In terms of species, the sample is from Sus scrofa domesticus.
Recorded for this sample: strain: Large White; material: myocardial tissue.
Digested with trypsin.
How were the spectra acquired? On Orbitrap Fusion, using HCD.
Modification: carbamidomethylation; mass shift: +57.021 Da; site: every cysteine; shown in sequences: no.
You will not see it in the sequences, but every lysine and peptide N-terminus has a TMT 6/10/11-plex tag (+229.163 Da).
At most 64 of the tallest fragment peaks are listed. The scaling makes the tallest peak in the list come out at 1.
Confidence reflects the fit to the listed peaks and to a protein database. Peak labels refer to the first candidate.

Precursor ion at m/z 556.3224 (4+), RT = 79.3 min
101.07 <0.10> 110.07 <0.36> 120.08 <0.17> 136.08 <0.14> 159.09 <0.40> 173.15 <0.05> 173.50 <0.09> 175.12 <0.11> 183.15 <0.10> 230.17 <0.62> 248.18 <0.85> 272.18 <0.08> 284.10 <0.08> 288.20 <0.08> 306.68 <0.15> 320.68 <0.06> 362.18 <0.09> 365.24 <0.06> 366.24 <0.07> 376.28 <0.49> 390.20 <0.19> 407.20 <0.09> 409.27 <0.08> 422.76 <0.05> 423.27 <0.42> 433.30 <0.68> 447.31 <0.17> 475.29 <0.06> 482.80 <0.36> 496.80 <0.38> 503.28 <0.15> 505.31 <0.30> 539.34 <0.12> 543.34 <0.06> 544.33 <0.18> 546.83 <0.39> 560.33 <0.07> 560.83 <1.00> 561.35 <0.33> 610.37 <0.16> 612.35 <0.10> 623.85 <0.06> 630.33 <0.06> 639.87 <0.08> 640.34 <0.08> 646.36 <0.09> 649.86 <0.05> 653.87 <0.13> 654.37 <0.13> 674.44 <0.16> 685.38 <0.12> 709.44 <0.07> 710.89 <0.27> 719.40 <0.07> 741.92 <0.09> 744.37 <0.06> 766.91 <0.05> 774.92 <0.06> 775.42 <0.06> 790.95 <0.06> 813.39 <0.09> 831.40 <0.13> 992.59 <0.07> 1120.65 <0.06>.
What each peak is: 376.28 y(1) | 433.30 y(2) | 561.35 y(3) | 674.44 y(4) | 366.24 b(3)^2 | 423.27 b(4)^2 | 992.59 b(5) | 496.80 b(5)^2 | 1120.65 b(6) | 560.83 b(6)^2 | 653.87 b(7)^2 | 710.89 b(8)^2 | 774.92 b(9)^2 | 543.34 y(3)-18 | 544.33 y(3)-17 | 101.07 imm. Q | 120.08 imm. F | 159.09 imm. W | 230.17 intact tag | 654.37 b(7)^2 13C | 775.42 b(9)^2 13C
Sequence: KGSNFQWNQLQGK
Probability correct: 0.99
Could also be: nothing close
Molecular formula: C92[13C]12H163N24[15N]3O26
Calculated mass: 2221.2576 Da
Precursor error: +1.3 ppm
Backbone bonds with an ion: 10 of 12
Neutral mass: 2221.260 Da
Stretches of unproven order: K1-S3